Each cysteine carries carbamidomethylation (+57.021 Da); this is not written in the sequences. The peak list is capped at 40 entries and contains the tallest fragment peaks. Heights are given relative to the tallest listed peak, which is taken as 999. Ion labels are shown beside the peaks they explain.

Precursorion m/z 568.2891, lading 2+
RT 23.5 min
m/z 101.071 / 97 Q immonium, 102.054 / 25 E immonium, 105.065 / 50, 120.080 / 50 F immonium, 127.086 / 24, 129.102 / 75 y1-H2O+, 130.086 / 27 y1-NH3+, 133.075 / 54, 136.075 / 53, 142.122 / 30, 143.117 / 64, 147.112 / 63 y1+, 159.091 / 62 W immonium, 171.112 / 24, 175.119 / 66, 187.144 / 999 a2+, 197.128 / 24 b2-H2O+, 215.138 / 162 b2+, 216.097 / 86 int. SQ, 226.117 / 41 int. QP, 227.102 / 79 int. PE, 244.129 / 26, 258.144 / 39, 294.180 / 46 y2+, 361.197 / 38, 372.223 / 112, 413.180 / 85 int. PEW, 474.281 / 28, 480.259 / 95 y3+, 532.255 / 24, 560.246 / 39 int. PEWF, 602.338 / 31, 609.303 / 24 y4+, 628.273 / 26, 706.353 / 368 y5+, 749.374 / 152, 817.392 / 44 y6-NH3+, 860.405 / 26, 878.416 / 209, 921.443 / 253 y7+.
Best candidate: TISQPEWFK - 0.90
Specificity: one end was not made by the enzyme

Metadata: enzyme=trypsin. Instrument = Orbitrap Exploris 480.